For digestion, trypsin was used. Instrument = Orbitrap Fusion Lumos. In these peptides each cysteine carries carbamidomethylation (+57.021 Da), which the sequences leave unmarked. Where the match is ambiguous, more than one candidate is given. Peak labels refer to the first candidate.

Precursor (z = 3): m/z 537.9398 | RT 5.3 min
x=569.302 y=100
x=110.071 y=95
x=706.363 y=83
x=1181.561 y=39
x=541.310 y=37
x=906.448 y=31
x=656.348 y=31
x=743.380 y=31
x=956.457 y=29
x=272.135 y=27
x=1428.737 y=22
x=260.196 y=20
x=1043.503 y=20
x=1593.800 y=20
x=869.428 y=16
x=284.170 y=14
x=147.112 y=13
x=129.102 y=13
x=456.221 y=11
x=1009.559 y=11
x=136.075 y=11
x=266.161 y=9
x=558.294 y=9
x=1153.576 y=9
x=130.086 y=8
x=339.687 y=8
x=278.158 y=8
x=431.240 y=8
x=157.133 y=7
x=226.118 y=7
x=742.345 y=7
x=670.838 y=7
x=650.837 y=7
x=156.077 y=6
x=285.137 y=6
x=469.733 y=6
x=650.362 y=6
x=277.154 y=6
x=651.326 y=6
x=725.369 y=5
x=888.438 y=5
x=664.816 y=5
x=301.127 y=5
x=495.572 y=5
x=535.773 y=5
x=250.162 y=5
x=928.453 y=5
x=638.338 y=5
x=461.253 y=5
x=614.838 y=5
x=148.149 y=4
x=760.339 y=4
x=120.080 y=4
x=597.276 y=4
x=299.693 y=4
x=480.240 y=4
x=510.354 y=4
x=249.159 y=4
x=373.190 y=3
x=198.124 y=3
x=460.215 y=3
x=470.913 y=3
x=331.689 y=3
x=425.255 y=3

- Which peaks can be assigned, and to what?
  147.11 [y1 +K], 284.17 [y2 +H], 431.24 [y3 +F], 656.35 [y5 +PQ], 743.38 [y6 +S], 906.45 [y7 +Y], 1043.50 [y8 +H], 670.84 [y11 2+ +PSI], 272.14 [b2 +RD], 456.22 [b4 +PS], 569.30 [b5 +I], 706.36 [b6 +H], 869.43 [b7 +Y], 956.46 [b8 +S], 1181.56 [b10 +PQ], 664.82 [b11 2+ +F], 129.10 [y1-H2O], 130.09 [y1-NH3], 266.16 [y2-H2O], 725.37 [y6-H2O], 888.44 [y7-H2O], 469.73 [b8-H2O 2+], 541.31 [a5], 1153.58 [a10], 198.12 [internal PQ-CO], 226.12 [internal PQ], 301.13 [internal HY], 460.22 [internal SPQF], 110.07 [immonium H], 120.08 [immonium F], 136.08 [immonium Y]

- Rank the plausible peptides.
  RDPSIHYSPQFHK
Probability correct: 99%
Runners-up: nothing close

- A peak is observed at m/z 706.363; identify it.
  m/z 706.363 is assigned as b6, that is, the first 6 residues (RDPSIH), charge 1+.

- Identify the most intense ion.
  Identity of m/z 569.302: b5 - the first 5 residues (RDPSI), charge 1+.